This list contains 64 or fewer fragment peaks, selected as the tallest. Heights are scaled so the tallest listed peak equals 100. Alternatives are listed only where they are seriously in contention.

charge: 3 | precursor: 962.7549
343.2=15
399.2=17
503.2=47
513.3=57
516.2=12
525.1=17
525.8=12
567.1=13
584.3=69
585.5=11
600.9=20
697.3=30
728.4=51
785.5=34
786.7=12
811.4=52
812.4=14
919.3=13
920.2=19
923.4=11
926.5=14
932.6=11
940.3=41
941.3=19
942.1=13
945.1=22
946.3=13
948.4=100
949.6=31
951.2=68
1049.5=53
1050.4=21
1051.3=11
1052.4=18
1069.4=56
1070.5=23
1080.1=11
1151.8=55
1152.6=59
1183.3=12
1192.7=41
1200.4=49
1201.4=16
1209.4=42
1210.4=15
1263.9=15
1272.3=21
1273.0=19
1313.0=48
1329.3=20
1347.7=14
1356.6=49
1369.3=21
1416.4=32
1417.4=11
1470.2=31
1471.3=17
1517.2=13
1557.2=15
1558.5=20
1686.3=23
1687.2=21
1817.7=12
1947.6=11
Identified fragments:
399.2,y3
513.3,y4
584.3,y5
697.3,y6
811.4,y7
940.3,y8
1069.4,y9
1200.4,y10
600.9,y10 2+
1329.3,y11
1416.4,y12
919.3,y15 2+
1080.1,y18 2+
1192.7,y20 2+
1272.3,y21 2+
343.2,b1
503.2,b2
728.4,b4
785.5,b5
948.4,b6
1049.5,b7
1209.4,b8
1369.3,b9
1817.7,b13
1151.8,b17 2+
1313.0,b20 2+
1356.6,b21 2+
923.4,y8-NH3
1052.4,y9-NH3
1347.7,b21-H2O 2+
1183.3,y10-NH3 or y20-H2O 2+
812.4,y7 13C
941.3,y8 13C
1050.4,b7 13C
1070.5,y9 13C
1201.4,y10 13C
1210.4,b8 13C
1417.4,y12 13C
Putative peptide: [TMT6plex]-IC[Carbamidomethyl]PQGYTC[Carbamidomethyl]C[Carbamidomethyl]TSEMEENLANHSR, 99%
Formula: C113[13C]4H185N34[15N]O42S4
Calculated mass: 2885.2404 Da
Share of listed intensity explained: 70%
Cleavages seen: 20 of 21
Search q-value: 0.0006
Order taken from the database: P3-Q4

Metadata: Species listed for the study: Homo sapiens and Mus musculus. Recorded for this sample: material: hippocampus; tmt channels: Ubqln2 knockout and wild type littermates mixed; method: TMT10-plex SPS-MS3, Orbitrap Fusion; fraction: 1. Proteolytic enzyme: trypsin. The method of fragmentation was CID. Fragment masses are of low resolution, good to about 0.5 m/z.